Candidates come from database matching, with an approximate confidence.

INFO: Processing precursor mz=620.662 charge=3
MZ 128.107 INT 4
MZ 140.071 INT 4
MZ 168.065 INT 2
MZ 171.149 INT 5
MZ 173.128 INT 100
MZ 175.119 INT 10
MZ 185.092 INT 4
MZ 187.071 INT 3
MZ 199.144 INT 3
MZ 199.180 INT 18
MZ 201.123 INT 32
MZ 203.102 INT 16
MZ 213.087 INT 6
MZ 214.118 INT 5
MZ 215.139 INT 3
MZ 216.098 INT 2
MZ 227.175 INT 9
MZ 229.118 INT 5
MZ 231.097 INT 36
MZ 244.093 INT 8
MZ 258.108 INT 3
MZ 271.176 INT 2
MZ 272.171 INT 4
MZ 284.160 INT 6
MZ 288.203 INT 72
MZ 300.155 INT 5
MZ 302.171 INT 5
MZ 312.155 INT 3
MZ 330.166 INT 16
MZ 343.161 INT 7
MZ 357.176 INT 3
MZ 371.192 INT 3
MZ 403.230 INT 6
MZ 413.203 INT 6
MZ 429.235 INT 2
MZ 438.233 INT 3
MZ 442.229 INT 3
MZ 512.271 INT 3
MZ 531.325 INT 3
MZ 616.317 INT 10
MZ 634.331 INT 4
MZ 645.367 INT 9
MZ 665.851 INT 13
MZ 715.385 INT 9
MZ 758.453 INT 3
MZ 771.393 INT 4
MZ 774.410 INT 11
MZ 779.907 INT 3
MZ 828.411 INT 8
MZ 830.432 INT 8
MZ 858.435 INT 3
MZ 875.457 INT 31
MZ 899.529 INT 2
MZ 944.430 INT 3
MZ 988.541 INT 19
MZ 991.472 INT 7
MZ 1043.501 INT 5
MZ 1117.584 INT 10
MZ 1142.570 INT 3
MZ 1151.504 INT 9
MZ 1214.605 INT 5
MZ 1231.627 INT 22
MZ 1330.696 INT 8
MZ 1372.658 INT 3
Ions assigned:
* 175.119 = y1 +R
* 288.203 = y2 +L
* 403.230 = y3 +D
* 531.325 = y4 +K
* 645.367 = y5 +N
* 774.410 = y6 +E
* 875.457 = y7 +T
* 438.233 = y7²⁺
* 988.541 = y8 +L
* 1117.584 = y9 +E
* 1231.627 = y10 +N
* 616.317 = y10²⁺
* 1330.696 = y11 +V
* 665.851 = y11²⁺
* 715.385 = y12²⁺ +V
* 779.907 = y13²⁺ +E
* 830.432 = y14²⁺ +T
* 201.123 = b2 +SL
* 302.171 = b3 +T
* 271.176 = y2-NH3
* 858.435 = y7-NH3
* 1214.605 = y10-NH3
* 771.393 = y13-NH3²⁺
* 284.160 = b3-H2O
* 413.203 = b4-H2O
* 512.271 = b5-H2O
* 173.128 = a2
* 171.149 = int VV-CO
* 199.144 = int VV
* 203.102 = int TE-CO
* 213.087 = int TE-H2O
* 214.118 = int VN
* 215.139 = int LT
* 216.098 = int NE-CO
* 229.118 = int EV
* 231.097 = int TE
* 244.093 = int NE
* 312.155 = int TEV-H2O
* 330.166 = int TEV
* 343.161 = int VNE
* 357.176 = int NEL
* 429.235 = int TEVV
* 442.229 = int EVVN
Matches:
#1 SLTEVVNELTENKDLR (prob. 99%)
Theoretical neutral mass: 1858.9636 Da | Intensity explained: 84% | Bonds covered: 14 of 15 | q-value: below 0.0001 | Protein match: All-trans-retinol 13,14-reductase (retsat.2, A0A8C4HDT6) | Location: 201-216 | Species: Dicentrarchus labrax

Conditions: Organism(s): Dicentrarchus labrax. Cleaved with trypsin. Recorded on Q Exactive.